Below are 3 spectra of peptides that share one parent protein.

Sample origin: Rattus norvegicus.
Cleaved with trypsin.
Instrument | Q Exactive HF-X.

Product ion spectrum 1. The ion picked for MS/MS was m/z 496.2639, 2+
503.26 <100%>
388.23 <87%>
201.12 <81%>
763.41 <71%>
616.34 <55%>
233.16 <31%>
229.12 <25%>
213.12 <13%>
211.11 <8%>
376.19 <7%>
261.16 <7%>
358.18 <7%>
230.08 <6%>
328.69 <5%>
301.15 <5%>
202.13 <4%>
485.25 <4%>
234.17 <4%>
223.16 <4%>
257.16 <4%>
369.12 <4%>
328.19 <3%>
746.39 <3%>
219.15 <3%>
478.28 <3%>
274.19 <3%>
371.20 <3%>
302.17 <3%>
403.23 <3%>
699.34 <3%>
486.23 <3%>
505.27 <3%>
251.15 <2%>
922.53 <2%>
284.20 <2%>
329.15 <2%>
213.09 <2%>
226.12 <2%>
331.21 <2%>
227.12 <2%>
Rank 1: EVFLDGGVR
Assignment confidence: 99%
Matched peaks: {"a2": 201.12, "b2-H2O": 211.11, "b2": 229.12, "internal DGG": 230.08, "y2-NH3": 257.16, "internal FL": 261.16, "y2": 274.19, "internal DGGV": 329.15, "y3": 331.21, "b3-H2O": 358.18, "y4-NH3": 371.20, "b3": 376.19, "y4": 388.23, "y5-H2O": 485.25, "y5-NH3": 486.23, "y5": 503.26, "y6": 616.34, "y7-NH3": 746.39, "y7": 763.41}

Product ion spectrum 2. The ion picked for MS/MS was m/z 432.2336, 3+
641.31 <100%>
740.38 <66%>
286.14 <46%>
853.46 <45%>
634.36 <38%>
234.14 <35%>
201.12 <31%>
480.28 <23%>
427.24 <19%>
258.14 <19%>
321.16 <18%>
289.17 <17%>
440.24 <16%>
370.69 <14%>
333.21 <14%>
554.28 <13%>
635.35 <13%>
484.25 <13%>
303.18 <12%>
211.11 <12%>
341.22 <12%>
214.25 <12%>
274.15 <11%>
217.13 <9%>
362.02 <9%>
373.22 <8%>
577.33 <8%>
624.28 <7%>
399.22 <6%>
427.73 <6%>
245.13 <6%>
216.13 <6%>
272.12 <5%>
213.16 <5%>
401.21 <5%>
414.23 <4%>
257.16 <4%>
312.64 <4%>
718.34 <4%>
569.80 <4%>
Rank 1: GVDGILVSNHGAR
Assignment confidence: 99%
Matched peaks: {"internal LV": 213.16, "b3": 272.12, "internal DGI": 286.14, "y3": 303.18, "y6-NH3++": 312.64, "y6++": 321.16, "y7++": 370.69, "y8++": 427.24, "y4": 440.24, "y5": 554.28, "y11++": 569.80, "y6-NH3": 624.28, "y6": 641.31, "y7": 740.38, "y8": 853.46}

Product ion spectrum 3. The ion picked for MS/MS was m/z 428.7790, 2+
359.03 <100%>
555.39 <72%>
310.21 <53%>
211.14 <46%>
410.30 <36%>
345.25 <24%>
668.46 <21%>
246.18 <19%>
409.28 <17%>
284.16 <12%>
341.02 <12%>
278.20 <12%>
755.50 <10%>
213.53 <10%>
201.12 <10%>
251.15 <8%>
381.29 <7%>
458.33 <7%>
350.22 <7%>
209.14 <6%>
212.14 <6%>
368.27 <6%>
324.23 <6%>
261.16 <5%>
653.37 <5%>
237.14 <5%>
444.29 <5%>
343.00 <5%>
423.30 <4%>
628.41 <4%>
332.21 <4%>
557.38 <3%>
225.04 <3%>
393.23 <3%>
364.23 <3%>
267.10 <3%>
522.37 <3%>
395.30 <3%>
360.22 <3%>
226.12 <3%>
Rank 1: TSLPIVVK
Assignment confidence: 99%
Matched peaks: {"y2": 246.18, "y5++": 278.20, "b3-H2O": 284.16, "internal PIV": 310.21, "internal LPI": 324.23, "y3": 345.25, "internal PIVV": 409.28, "y4": 458.33, "y5": 555.39, "y6": 668.46, "y7": 755.50}

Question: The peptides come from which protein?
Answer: 2-Hydroxyacid oxidase 1 (Hao1, B0BNF9).

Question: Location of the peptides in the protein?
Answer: TSLPIVVK (229-236), GVDGILVSNHGAR (251-263), EVFLDGGVR (287-295).

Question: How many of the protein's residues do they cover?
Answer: The sequence coverage is 30 of 370 residues, equal to 8%.